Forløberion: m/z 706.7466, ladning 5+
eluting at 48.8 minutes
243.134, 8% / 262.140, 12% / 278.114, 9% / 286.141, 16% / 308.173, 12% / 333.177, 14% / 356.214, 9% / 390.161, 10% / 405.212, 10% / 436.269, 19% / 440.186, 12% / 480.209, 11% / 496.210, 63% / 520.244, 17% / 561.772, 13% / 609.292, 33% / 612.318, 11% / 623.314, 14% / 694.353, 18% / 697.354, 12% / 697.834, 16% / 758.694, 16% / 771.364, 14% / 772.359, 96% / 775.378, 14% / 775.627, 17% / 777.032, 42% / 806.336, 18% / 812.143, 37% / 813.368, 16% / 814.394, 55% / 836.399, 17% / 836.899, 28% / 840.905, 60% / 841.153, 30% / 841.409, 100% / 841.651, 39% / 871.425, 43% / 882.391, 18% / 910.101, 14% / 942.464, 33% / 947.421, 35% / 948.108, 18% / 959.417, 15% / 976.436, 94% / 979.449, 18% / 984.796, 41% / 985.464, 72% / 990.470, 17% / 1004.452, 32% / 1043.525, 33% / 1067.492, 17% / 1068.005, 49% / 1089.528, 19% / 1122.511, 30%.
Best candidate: GIDFKEDGNILGHKLEYNYNSHNVYIM(+31.99)ADK [low, 40%]
Neutral mass: 3528.697 Da
What each peak is: {"243.13": "int. LE", "262.14": "y2", "278.11": "int. YN", "286.14": "b3", "308.17": "int. LGH", "333.18": "y3", "405.21": "int. FKE", "436.27": "int. LGHK", "440.19": "int. YIM(+31.99)", "480.21": "b9-NH3(2+)", "496.21": "y4", "520.24": "int. DFKE", "561.77": "y9(2+)", "609.29": "y5", "772.36": "y6", "814.39": "y20(3+)", "871.43": "y7", "882.39": "y14(2+)", "959.42": "b9-NH3", "976.44": "b9", "985.46": "y8", "990.47": "y25(3+)", "1067.49": "y17(2+)", "1089.53": "b10", "1122.51": "y9"}

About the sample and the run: Sample: Dictyostelium discoideum. The study identifies the PripA-TbcrA complex acting as a Rab GAP cascade during macropinosome maturation in Dictyostelium. Proteins bound to PripA-GFP were pulled down with anti-GFP beads, separated by SDS-PAGE, and each lane was cut into three slices for LC-MS/MS. Protease for the digest: trypsin. Instrument = Q Exactive; fragmentation = HCD.